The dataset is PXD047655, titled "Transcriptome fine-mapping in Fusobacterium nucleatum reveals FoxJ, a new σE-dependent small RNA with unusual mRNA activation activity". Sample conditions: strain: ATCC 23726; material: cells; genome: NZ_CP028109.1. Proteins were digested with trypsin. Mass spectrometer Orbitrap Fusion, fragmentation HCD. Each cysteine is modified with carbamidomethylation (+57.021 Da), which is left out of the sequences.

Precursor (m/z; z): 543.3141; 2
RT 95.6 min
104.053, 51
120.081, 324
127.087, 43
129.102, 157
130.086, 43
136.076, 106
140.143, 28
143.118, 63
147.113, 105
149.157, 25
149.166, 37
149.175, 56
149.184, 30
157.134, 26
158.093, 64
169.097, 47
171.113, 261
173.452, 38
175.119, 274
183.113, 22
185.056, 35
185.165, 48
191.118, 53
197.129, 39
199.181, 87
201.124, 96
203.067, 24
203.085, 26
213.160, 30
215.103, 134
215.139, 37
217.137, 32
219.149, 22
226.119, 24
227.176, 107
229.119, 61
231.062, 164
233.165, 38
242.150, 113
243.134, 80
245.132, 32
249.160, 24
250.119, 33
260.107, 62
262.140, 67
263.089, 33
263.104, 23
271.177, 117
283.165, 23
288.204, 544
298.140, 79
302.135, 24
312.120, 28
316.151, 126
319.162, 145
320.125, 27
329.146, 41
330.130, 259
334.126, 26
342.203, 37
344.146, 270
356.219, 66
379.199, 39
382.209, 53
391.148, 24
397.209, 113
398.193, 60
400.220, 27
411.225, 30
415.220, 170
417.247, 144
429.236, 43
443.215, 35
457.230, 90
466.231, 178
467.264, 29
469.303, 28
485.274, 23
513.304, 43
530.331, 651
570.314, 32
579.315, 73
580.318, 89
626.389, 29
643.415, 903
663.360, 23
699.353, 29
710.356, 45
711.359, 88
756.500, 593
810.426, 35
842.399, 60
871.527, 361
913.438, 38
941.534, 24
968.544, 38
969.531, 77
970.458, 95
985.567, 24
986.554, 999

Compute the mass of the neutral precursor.
First m/z − 1.00728, then × 2: 1084.614 Da.

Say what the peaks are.
175.119 = y1 +R, 288.204 = y2 +L, 417.247 = y3 +E, 530.331 = y4 +L, 643.415 = y5 +I, 756.500 = y6 +I, 871.527 = y7 +D, 986.554 = y8 +N[Deamidated], 215.103 = b2 +VN[Deamidated], 330.130 = b3 +D, 443.215 = b4 +I, 158.093 = y1-NH3, 271.177 = y2-NH3, 400.220 = y3-NH3, 513.304 = y4-NH3, 626.389 = y5-NH3, 968.544 = y8-H2O, 969.531 = y8-NH3, 312.120 = b3-H2O, 302.135 = a3, 415.220 = a4, 199.181 = internal-II-CO, 201.124 = internal-DI-CO, 203.067 = internal-N[Deamidated]D-CO, 215.139 = internal-LE-CO, 227.176 = internal-II, 229.119 = internal-DI, 231.062 = internal-N[Deamidated]D, 243.134 = internal-LE, 342.203 = internal-DII, 344.146 = internal-N[Deamidated]DI, 356.219 = internal-ILE, 457.230 = internal-N[Deamidated]DII, 469.303 = internal-IILE

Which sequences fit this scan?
{"VN[Deamidated]DIILELR": 0.99}

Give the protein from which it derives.
Nucleotide sugar dehydrogenase (wbtE, D5RFH2), residues 335 to 343.

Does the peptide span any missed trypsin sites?
Missed sites: 0.